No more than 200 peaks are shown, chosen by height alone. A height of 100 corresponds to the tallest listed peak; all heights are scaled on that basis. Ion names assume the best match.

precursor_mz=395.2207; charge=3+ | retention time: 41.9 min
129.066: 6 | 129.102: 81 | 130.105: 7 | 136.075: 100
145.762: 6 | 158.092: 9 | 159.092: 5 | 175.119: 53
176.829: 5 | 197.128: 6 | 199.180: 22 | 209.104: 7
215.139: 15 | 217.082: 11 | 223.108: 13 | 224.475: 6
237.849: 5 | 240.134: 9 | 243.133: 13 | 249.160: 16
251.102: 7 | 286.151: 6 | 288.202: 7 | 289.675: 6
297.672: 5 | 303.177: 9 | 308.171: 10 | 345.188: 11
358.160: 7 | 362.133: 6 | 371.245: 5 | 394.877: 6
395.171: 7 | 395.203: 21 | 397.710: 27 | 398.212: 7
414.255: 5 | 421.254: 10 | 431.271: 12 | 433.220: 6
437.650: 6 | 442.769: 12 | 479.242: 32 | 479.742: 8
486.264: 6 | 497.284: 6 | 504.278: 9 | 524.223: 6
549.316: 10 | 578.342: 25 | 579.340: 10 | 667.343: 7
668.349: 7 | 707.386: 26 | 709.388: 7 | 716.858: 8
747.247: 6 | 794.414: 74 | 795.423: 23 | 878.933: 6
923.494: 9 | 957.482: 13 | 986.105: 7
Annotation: y1 = 175.119, y2 = 303.177, y3 = 431.271, y4 = 578.342, y4^2 = 289.675, y5 = 707.386, y6 = 794.414, y6^2 = 397.710, y7 = 957.482, y7^2 = 479.242, y1-NH3 = 158.092, y2-NH3 = 286.151, y5-H2O^2 = 345.188, a2 = 199.180, int SE = 217.082, int YS-CO = 223.108, int YS = 251.102, immonium Y = 136.075, y6^2 M+1 = 398.212, y7^2 M+1 = 479.742, y4 M+1 = 579.340, y6 M+1 = 795.423
Suggested sequence: IIYSEFKQR (confidence 99%)
Molecular formula: C55H86N14O15
Calculated monoisotopic mass: 1182.6397 Da
Cleavages seen: 7 of 8
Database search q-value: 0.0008
Observed mass: 1182.640 Da
Order not fixed by the main ion series: none

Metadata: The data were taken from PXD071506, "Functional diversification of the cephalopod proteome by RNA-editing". The study covers Homo sapiens and Doryteuthis pealeii. enzyme=trypsin. For these measurements the instrument was Orbitrap Exploris 480 and fragmentation was done by HCD.